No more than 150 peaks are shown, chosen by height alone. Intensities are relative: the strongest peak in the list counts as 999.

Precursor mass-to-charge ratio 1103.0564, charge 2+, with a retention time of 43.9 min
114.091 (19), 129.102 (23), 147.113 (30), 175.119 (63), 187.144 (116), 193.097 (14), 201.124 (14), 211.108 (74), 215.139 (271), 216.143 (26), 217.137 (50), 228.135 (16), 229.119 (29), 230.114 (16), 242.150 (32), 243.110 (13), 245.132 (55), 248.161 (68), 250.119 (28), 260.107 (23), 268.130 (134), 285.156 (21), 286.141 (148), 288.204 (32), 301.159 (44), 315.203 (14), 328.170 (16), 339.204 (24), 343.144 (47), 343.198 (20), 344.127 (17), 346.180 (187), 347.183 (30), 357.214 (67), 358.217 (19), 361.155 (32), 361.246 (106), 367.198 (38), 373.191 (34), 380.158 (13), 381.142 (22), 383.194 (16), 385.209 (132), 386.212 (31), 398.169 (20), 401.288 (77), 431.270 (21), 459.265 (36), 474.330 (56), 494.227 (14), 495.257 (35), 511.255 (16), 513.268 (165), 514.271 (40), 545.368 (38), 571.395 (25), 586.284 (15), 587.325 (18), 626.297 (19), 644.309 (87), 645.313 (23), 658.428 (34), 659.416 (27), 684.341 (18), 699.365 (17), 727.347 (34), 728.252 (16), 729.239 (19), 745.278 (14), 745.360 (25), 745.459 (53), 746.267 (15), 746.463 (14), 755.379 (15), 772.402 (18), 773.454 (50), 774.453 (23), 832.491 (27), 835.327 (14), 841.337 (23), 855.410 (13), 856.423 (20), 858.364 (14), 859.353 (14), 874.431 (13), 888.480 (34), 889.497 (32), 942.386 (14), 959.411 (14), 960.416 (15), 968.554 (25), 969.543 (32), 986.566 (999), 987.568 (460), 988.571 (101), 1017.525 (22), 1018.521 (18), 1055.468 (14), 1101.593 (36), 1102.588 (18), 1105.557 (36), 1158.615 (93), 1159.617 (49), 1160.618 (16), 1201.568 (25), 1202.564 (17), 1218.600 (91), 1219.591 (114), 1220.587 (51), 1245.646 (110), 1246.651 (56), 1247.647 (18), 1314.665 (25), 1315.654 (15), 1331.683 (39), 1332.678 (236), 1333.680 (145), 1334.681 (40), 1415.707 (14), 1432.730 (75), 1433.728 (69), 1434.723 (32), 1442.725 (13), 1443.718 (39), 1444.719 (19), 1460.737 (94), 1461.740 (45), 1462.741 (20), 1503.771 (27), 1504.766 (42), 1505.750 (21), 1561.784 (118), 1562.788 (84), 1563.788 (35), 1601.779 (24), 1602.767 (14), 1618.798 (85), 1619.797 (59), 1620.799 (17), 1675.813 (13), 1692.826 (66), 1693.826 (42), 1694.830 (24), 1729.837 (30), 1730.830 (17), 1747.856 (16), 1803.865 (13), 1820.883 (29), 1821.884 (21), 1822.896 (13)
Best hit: TLMLQN(+0.98)ATINSEDNNAILTK (confidence 0.95)
Mods: deamidation on N6; Molecular formula: C92H157N25O35S; Theoretical neutral mass: 2204.0995 Da; Mass error: -0.6 ppm; Cleavages seen: 17 of 19; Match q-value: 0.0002
Annotated peaks: y1+ +K = 147.11 | y2+ +T = 248.16 | y3+ +L = 361.25 | y4+ +I = 474.33 | y5+ +A = 545.37 | y6+ +N = 659.42 | y7+ +N = 773.45 | y8+ +D = 888.48 | y9+ +E = 1017.53 | y11+ +NS = 1218.60 | y12+ +I = 1331.68 | y13+ +T = 1432.73 | y14+ +A = 1503.77 | y15+ +N(+0.98) = 1618.80 | b2+ +TL = 215.14 | b3+ +M = 346.18 | b4+ +L = 459.27 | b5+ +Q = 587.33 | b8+ +N(+0.98)AT = 874.43 | y1-H2O+ = 129.10 | y11-NH3+ = 1201.57 | y12-NH3+ = 1314.67 | y13-NH3+ = 1415.71 | y15-NH3+ = 1601.78 | y16-NH3+ = 1729.84 | b3-H2O+ = 328.17 | b6-H2O+ = 684.34 | b7-H2O+ = 755.38 | b8-H2O+ = 856.42 | a2+ = 187.14 | a4+ = 431.27 | int. LML = 358.22 | int. MLQ = 373.19 | b2+ isotope = 216.14 | b3+ isotope = 347.18 | y7+ isotope = 774.45 | y9+ isotope = 1018.52 | y11-NH3+ isotope = 1202.56 | y13+ isotope = 1433.73 | y13+ 2nd isotope = 1434.72 | y14+ isotope = 1504.77 | y15+ isotope = 1619.80 | y15+ 2nd isotope = 1620.80 | y16-NH3+ isotope = 1730.83

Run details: Sample organism: Prevotella intermedia ATCC 25611 = DSM 20706. Recorded for this sample: strain: ATCC 25611. Protein cleavage by trypsin. Instrument: Orbitrap Fusion Lumos.